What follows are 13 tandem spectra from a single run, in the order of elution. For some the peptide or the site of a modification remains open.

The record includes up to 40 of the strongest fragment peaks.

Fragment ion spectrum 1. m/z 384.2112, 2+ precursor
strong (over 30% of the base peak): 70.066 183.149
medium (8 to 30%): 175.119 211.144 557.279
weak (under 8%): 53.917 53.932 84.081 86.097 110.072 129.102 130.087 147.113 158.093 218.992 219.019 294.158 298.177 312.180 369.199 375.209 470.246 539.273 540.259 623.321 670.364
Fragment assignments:
y1: 175.119
y2: 312.180
y3: 369.199
y4: 470.246
y5: 557.279
y6: 670.364
b2: 211.144
b3: 298.177
y1-17: 158.093
y5-18: 539.273
a2: 183.149
precursor-18^2: 375.209
imm. P: 70.066
imm. L/I: 86.097
imm. H: 110.072
Suggested sequence: PLSTGHR
Match probability: 99%
Elemental formula: C32H54N12O10
Calculated monoisotopic mass: 766.4086 Da
Species: Drosophila melanogaster
Order not fixed by the main ion series: none

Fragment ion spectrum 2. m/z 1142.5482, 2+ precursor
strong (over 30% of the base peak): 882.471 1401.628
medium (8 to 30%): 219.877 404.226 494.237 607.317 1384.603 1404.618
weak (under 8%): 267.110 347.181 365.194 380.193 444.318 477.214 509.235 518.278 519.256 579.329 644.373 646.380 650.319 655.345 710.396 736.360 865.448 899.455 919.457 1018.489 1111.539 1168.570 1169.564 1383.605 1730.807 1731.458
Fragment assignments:
y6: 882.471
y8: 1111.539
y9: 1168.570
y11: 1384.603
y6-17: 865.448
b15-17: 1383.605
y9 iso1: 1169.564
Suggested sequence: ATRGGPMVAGTDGNDFEFRQR selected as M+2
Match probability: 40%

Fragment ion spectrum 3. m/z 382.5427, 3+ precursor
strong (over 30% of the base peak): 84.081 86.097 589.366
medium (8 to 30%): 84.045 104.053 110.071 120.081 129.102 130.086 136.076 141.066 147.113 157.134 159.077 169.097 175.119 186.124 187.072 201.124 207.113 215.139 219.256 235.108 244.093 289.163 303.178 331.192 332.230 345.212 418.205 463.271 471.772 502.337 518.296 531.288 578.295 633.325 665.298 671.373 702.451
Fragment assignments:
y1: 147.113
y2: 332.230
y4: 502.337
y5: 589.366
y6: 702.451
b2: 187.072
y1-18: 129.102
y1-17: 130.086
y8-17^2: 471.772
a2: 159.077
imm. E-18: 84.045
imm. K-17: 84.081
imm. L/I: 86.097
Suggested sequence: ADQEISGLK(cam)K
Match probability: 90%
Elemental formula: C48H84N14O18
Calculated monoisotopic mass: 1144.6088 Da
Order not fixed by the main ion series: A1-D2, Q3-E4, G7-L8

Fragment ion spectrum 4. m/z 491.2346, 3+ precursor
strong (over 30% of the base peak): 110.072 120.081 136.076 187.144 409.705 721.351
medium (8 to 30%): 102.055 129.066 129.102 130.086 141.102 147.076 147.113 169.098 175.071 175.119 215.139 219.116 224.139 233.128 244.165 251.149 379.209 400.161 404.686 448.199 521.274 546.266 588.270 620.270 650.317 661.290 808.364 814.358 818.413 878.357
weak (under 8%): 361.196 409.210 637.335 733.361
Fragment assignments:
y1: 147.113
y8: 878.357
b2: 215.139
y1-18: 129.102
y1-17: 130.086
y8-64: 814.358
y11-17^2: 620.270
a2: 187.144
internal QLH: 379.209
imm. E: 102.055
imm. H: 110.072
Suggested sequence: TIQLHPDGEM(ox)GEK selected as M+1
Match probability: 60%

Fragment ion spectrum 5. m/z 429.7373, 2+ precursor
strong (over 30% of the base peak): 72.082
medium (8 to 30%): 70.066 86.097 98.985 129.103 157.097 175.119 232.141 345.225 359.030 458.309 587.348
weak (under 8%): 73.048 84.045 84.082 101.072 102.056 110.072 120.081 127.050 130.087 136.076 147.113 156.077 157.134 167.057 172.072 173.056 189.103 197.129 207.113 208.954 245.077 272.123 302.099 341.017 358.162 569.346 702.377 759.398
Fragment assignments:
y1: 175.119
y2: 232.141
y3: 345.225
y4: 458.309
y5: 587.348
y6: 702.377
y7: 759.398
b2: 157.097
b3: 272.123
y5-18: 569.346
a2: 129.103
internal GD: 173.056
internal DE: 245.077
internal GDE: 302.099
internal DEL: 358.162
imm. V: 72.082
imm. E-18: 84.045
imm. L/I: 86.097
imm. E: 102.056
Suggested sequence: VGDELLGR
Match probability: 99%
Elemental formula: C36H63N11O13
Calculated monoisotopic mass: 857.4607 Da
Species: Drosophila melanogaster
Order not fixed by the main ion series: none

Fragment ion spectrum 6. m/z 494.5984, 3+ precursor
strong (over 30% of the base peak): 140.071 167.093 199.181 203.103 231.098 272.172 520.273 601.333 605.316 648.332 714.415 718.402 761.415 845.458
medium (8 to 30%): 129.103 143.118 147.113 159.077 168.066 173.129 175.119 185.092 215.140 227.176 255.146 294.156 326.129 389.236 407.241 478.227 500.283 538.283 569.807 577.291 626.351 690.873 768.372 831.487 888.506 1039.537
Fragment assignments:
y1: 175.119
y2: 272.172
y4: 500.283
y5: 601.333
y6: 714.415
y7: 845.458
y8: 1039.537
y8^2: 520.273
y9^2: 569.807
y10^2: 626.351
y11^2: 690.873
b2: 231.098
b6: 768.372
y2-17: 255.146
a2: 203.103
internal IT: 215.140
internal VH(cam): 294.156
internal H(cam)M: 326.129
internal IVH(cam): 407.241
internal IVH(cam)M: 538.283
Suggested sequence: TEIVH(cam)MITVEPR
Match probability: 90%
Elemental formula: C64H108N18O20S
Calculated monoisotopic mass: 1480.7708 Da
Species: Drosophila melanogaster
Order not fixed by the main ion series: V9-E10

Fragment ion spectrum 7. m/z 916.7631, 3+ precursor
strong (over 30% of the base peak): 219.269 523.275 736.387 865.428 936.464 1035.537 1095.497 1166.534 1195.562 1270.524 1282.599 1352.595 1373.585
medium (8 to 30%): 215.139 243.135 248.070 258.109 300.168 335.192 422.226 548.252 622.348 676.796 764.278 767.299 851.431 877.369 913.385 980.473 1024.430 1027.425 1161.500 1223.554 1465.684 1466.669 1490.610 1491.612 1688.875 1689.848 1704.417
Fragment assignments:
y3: 335.192
y4: 422.226
y5: 523.275
y6: 622.348
y8: 865.428
y9: 936.464
y10: 1035.537
y11: 1195.562
y12: 1282.599
b8: 851.431
b9: 980.473
b10: 1095.497
b10^2: 548.252
b11: 1166.534
b12: 1223.554
b13: 1352.595
b13^2: 676.796
b14: 1465.684
internal EI-28: 215.139
internal EI: 243.135
internal SC(cam): 248.070
internal AGE: 258.109
Suggested sequence: LVIHDASDEDAGEISC(cam)VAENVTSSTK selected as M+1
Match probability: 99%
Elemental formula: C112H183N31O47S
Calculated monoisotopic mass: 2746.2603 Da
Species: Drosophila melanogaster
Order not fixed by the main ion series: L1-D8, E19-N20, S24-K26

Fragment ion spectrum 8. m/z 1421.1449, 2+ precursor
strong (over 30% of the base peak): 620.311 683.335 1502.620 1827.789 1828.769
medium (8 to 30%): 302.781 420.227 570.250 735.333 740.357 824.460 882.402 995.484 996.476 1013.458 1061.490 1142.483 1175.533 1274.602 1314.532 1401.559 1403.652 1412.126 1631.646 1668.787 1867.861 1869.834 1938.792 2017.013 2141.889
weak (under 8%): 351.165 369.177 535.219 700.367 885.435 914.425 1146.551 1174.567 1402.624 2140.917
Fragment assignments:
y3: 420.227
y5: 620.311
y6: 735.333
y7: 882.402
y8: 1013.458
y9: 1142.483
y11: 1314.532
y12: 1401.559
y13: 1502.620
y14: 1631.646
y16: 1827.789
y19: 2140.917
b7: 700.367
b9: 885.435
y17-17: 1938.792
y21-18^2: 1175.533
b4-17: 369.177
b6-17: 570.250
b7-17: 683.335
b8-17: 740.357
b10-18: 995.484
b10-17: 996.476
precursor-17^2: 1412.126
Suggested sequence: QLSGSNLGQQPVETSGDEMFDAEC(cam)LK selected as M+1
Match probability: 99%
Elemental formula: C117H186N32O46S2
Calculated monoisotopic mass: 2839.2640 Da
Species: Drosophila melanogaster
Order not fixed by the main ion series: Q1-L7, G8-Q9, P11-V12, G16-D17, A22-E23, C24-K26

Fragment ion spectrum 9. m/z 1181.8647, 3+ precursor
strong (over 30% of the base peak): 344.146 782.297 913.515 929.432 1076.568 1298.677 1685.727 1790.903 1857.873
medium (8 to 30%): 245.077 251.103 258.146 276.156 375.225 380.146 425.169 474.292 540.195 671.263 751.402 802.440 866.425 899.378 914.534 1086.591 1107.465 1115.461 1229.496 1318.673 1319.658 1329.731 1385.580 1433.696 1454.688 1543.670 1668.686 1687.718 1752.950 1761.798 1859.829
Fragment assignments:
y2: 276.156
y3: 375.225
y4: 474.292
y6: 751.402
y7: 866.425
y9: 1076.568
y12: 1318.673
y13: 1433.696
y17: 1857.873
y17^2: 929.432
y27^2: 1543.670
b3: 344.146
b14: 1685.727
y2-18: 258.146
b14-17: 1668.686
internal DE: 245.077
internal PPDD: 425.169
internal PPDDD: 540.195
Suggested sequence: VDEINSESC(cam)TLHWNPPDDDGGQPIDNYVVEK selected as M+1
Match probability: 90%
Elemental formula: C151H224N40O57S
Calculated monoisotopic mass: 3541.5580 Da
Species: Drosophila melanogaster
Order not fixed by the main ion series: V1-E3, N5-N14, P15-D18, G20-Q22, P23-I24, N26-Y27, E30-K31

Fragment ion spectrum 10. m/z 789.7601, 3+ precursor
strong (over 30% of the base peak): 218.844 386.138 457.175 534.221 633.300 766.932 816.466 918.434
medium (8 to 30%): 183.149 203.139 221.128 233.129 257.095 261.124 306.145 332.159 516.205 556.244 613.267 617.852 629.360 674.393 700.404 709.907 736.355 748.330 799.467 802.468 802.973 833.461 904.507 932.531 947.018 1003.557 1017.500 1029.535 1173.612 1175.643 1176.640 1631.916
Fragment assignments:
y2: 203.139
y7: 736.355
b6: 629.360
b7: 700.404
b8: 799.467
b13^2: 617.852
b14^2: 674.393
b15^2: 709.907
b16^2: 766.932
b17: 1631.916
b17^2: 816.466
internal PYA: 332.159
internal PYASD: 534.221
Suggested sequence: VGSSK(cam)LAVGAIGHLANVPYASDLA
Match probability: 35%

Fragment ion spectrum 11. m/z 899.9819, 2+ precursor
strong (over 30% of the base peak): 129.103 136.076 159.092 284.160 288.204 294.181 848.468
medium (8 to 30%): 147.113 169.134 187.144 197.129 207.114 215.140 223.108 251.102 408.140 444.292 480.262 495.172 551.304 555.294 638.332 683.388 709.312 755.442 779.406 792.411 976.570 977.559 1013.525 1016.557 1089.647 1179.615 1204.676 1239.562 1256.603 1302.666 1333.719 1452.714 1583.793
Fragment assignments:
y1: 147.113
y2: 294.181
y3: 480.262
y4: 551.304
y5: 638.332
y7: 848.468
y8: 976.570
y9: 1089.647
y10: 1204.676
y11: 1333.719
y13^2: 792.411
b2: 215.140
b6: 709.312
y1-18: 129.103
b2-18: 197.129
b3-18: 284.160
a2: 187.144
internal SY-28: 223.108
internal SY: 251.102
internal YED: 408.140
internal SYED: 495.172
internal PLSAW: 555.294
imm. Y: 136.076
imm. W: 159.092
Suggested sequence: LTSYEDLKPLSAWFK selected as M+1
Match probability: 99%
Elemental formula: C86H128N18O24
Calculated monoisotopic mass: 1796.9349 Da
Order not fixed by the main ion series: L1-T2, S3-Y4, P9-L10

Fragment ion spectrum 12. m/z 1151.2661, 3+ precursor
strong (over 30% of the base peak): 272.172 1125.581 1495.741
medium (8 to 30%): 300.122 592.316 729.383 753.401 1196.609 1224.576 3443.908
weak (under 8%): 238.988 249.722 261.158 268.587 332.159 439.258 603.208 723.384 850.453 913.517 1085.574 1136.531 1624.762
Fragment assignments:
y2: 272.172
y6: 729.383
y8: 913.517
y10: 1125.581
y11: 1196.609
y14: 1495.741
y15: 1624.762
b2: 261.158
b6-18: 753.401
internal PFS: 332.159
Suggested sequence: FLIFSYVPFAPFSPVLEPSDAPDAIITQDPR selected as M+2
Match probability: 90%
Elemental formula: C165H241N35O46
Calculated monoisotopic mass: 3448.7595 Da
Order not fixed by the main ion series: F1-L2, I3-L16, P18-D20, P22-D23, A24-I25, I26-D29, P30-R31

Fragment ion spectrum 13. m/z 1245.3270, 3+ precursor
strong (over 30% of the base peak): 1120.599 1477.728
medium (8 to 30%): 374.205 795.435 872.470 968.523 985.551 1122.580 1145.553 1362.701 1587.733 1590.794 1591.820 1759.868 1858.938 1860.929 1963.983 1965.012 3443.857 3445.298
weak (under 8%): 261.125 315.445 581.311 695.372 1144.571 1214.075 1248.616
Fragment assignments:
y5: 581.311
y7: 795.435
y10: 1120.599
y12: 1362.701
y13: 1477.728
y14: 1590.794
y17: 1963.983
b8: 872.470
b9: 985.551
y20-18^2: 1122.580
b9-17: 968.523
internal PY: 261.125
internal PYL: 374.205
Suggested sequence: AGNLFQQLILQSGTALNPYLIDNQPLDTLSTFAR selected as M+1
Match probability: 85%
Elemental formula: C168H266N44O52
Calculated monoisotopic mass: 3731.9523 Da
Species: Drosophila melanogaster
Order not fixed by the main ion series: A1-L8, L10-N17, P18-L20, N23-Q24, P25-D27, T28-L29, S30-R34

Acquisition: Species of origin: Drosophila melanogaster. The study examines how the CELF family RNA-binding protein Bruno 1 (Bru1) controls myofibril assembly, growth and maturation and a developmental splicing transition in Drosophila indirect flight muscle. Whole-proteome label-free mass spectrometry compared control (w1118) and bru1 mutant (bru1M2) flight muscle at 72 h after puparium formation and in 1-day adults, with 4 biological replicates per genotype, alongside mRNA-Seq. Recorded for this sample: material: flight muscle. The protein sample was treated with trypsin for digestion. For these measurements the instrument was Q Exactive HF and fragmentation was done by HCD.